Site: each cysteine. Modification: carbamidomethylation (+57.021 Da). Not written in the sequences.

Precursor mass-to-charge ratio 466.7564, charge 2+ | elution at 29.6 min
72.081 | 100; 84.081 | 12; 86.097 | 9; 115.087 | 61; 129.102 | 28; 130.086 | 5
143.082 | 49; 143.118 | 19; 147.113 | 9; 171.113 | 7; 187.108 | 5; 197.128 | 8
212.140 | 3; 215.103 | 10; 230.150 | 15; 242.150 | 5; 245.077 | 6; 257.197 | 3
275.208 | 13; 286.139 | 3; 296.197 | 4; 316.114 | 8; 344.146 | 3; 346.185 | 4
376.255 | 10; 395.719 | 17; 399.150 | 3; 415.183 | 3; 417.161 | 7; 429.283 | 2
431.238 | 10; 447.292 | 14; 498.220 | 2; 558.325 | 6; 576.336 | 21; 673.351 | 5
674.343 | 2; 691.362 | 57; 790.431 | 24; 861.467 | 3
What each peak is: y1 +K = 147.113, y2 +K = 275.208, y3 +T = 376.255, y4 +A = 447.292, y5 +E = 576.336, y6 +D = 691.362, y6++ = 346.185, y7 +V = 790.431, y7++ = 395.719, y8 +A = 861.467, y8++ = 431.238, b2 +AA = 143.082, b3 +V = 242.150, y1-H2O = 129.102, y1-NH3 = 130.086, y2-H2O = 257.197, y4-H2O = 429.283, y5-H2O = 558.325, y6-H2O = 673.351, a2 = 115.087, internal AV-CO = 143.118, internal AV = 171.113, internal VD-CO = 187.108, internal TK-H2O = 212.140, internal VD = 215.103, internal TK = 230.150, internal DE = 245.077, internal AVD = 286.139, internal DEA = 316.114, internal VDE = 344.146, internal AVDE = 415.183, internal DEAT = 417.161, V immonium = 72.081, K-NH3 immonium = 84.081
Possible sequences:
#1 AAVDEATKK 99%
Formula: C39H69N11O15; Bonds covered: 8 of 8; From protein: Apolipoprotein A-I (APOA1, A0A452S0P0); Neutral mass: 931.498 Da; Cleavage: one end was not made by the enzyme

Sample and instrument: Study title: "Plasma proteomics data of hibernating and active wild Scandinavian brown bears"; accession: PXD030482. The biological source of the sample is Ursus arctos arctos. Sample conditions: material: blood plasma (EDTA); extract: 50K MWCO filter permeate. The proteins had been digested by trypsin. Recorded with HCD fragmentation (instrument: Q Exactive HF).